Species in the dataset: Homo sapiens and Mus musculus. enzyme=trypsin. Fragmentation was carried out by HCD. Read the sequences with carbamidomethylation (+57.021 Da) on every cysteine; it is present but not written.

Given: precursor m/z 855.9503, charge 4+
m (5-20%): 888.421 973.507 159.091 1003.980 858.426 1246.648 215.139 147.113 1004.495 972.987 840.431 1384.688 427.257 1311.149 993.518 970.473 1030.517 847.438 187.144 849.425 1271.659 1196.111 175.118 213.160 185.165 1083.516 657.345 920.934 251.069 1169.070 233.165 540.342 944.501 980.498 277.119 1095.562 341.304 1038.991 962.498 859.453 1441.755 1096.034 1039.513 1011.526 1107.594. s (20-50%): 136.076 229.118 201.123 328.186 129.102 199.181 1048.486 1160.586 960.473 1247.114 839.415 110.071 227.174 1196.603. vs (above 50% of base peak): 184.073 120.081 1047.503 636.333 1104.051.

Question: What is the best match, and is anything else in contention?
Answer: DLVVLLFETALLSSGFSLEDPQTHSNRIYR, high, 99%

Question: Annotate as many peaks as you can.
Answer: 120.081 = F immonium | 1047.503 = y18 2+ | 636.333 = y10 2+ | 1104.051 = y19 2+ | 136.076 = Y immonium | 229.118 = b2 | 201.123 = a2 | 328.186 = b3 | 199.181 = internal LL-CO | 1160.586 = y20 2+ | 960.473 = y16 2+ | 110.071 = H immonium | 227.174 = internal LL | 1196.603 = y21 2+ iso1 | 1003.980 = y17 2+ | 858.426 = y14 2+ | 1384.688 = y24 2+ | 427.257 = b4 | 1311.149 = y23 2+ | 849.425 = y14-H2O 2+ | 1271.659 = y10 | 1196.111 = y21 2+ | 175.118 = y1 | 213.160 = internal LV | 185.165 = internal LV-CO | 540.342 = b5 | 277.119 = internal FE | 1038.991 = y18-NH3 2+

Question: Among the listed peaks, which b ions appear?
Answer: b2, b3, b4 and b5.

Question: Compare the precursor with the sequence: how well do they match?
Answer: The theoretical value, m/z 855.9504, yields a relative error of -0.1 ppm.

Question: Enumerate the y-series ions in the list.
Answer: y1, y10, y14, y16, y17, y18, y19, y20, y21, y23 and y24.

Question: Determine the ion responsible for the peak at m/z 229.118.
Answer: m/z 229.118 is identified as b2, representing the first 2 residues (DL), charge 1+.